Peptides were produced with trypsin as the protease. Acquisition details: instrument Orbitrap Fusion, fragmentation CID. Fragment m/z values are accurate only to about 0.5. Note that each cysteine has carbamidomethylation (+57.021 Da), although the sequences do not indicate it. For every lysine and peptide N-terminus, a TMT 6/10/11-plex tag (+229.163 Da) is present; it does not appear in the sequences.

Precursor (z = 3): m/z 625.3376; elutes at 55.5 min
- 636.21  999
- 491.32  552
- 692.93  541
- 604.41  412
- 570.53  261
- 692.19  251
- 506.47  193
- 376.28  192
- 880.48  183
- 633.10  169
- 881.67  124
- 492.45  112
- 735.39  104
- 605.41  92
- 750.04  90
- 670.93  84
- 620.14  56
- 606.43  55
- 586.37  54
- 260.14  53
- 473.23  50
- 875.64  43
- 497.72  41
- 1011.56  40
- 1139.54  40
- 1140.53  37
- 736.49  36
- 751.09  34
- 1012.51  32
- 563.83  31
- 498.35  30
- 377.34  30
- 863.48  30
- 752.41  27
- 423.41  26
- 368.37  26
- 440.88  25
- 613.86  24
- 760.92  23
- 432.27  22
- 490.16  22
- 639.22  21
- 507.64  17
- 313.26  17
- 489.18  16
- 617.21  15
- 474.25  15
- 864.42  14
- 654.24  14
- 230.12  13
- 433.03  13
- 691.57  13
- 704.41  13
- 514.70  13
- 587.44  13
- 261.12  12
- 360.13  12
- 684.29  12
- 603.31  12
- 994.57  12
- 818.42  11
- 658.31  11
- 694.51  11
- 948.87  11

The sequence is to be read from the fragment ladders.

The neutral mass of the precursor (m/z 625.3376, 3+) is 1872.991 Da.

We read the y series from the C-terminus, starting from water plus a proton (19.018):
y1 376.28: +357.26 = K(+229.16)
y2 491.32: +115.04 = D
y3 604.41: +113.09 = L/I
y4 735.39: +130.98 = M
y5 863.48: +128.09 = Q
y6 994.57: +131.09 = M
What remains between the final y ion and the whole peptide (MH+)? 879.43 = a gap of unknown composition

b series, N-terminal residue first, counted from a proton (1.007):
b(n) 639.22: +638.21 = a gap of unknown composition
b(n) 752.41: +113.19 = L/I
b(n) 880.48: +128.07 = Q
b(n) 1011.56: +131.08 = M
b(n) 1139.54: +127.98 = Q

So far the sequence reads <638.21>LQMQMLDK, with masses in place of the unread parts. L stands for leucine or isoleucine, which have the same mass.

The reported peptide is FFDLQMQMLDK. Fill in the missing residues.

[TMT6plex]-FFD accounts for the 638.21 gap (calc. 638.327).
The peptide's calculated mass is 1872.988 Da.

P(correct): 99%
Marked peaks: 636.21 is b_8 2+, 491.32 is y_2, 604.41 is y_3, 570.53 is b_7 2+, 692.19 is b_9 2+, 506.47 is b_6 2+, 376.28 is y_1, 880.48 is b_5, 881.67 is b_5 iso1, 492.45 is y_2 iso1, 735.39 is y_4, 605.41 is y_3 iso1, 750.04 is b_10 2+, 586.37 is y_3-H2O, 473.23 is y_2-H2O, 1011.56 is b_6, 1139.54 is b_7, 736.49 is y_4 iso1, 1012.51 is b_6 iso1, 863.48 is y_5, 752.41 is b_4, 423.41 is y_5-H2O 2+, 368.37 is y_4 2+, 440.88 is b_5 2+, 639.22 is b_3, 474.25 is y_2-H2O iso1, 864.42 is y_5 iso1, 587.44 is y_3-H2O iso1, 994.57 is y_6